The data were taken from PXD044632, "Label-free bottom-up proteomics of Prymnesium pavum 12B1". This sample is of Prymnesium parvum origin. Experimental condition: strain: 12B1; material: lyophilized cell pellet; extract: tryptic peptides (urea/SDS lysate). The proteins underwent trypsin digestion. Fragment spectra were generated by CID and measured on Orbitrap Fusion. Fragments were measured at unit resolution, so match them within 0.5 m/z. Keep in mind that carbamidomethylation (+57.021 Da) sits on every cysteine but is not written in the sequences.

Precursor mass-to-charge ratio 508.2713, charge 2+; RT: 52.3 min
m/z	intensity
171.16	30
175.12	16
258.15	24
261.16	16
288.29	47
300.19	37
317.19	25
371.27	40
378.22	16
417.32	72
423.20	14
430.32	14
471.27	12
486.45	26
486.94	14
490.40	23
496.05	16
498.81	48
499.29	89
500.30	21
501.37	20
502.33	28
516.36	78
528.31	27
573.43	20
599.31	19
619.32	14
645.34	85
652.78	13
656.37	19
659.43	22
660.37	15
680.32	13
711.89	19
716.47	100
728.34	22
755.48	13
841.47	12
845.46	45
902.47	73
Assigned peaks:
- 171.16: b2
- 175.12: y1
- 288.29: y2
- 300.19: b3
- 371.27: b4
- 417.32: y3
- 423.20: y7^2+
- 499.29: parent-H2O^2+
- 516.36: y4
- 599.31: b6
- 645.34: y5
- 716.47: y6
- 728.34: b7
- 841.47: b8
- 845.46: y7
- 902.47: y8
Candidate peptides:
1) IGEAEVELR - 99%
PTMs: none
Elemental formula: C43H74N12O16
Monoisotopic mass: 1014.5346 Da
Precursor error: -6.4 ppm
Intensity explained: 62%
Bonds covered: 8 of 8
Species: Prymnesium parvum
Neutral mass: 1014.528 Da
Order not shown by the fragments: none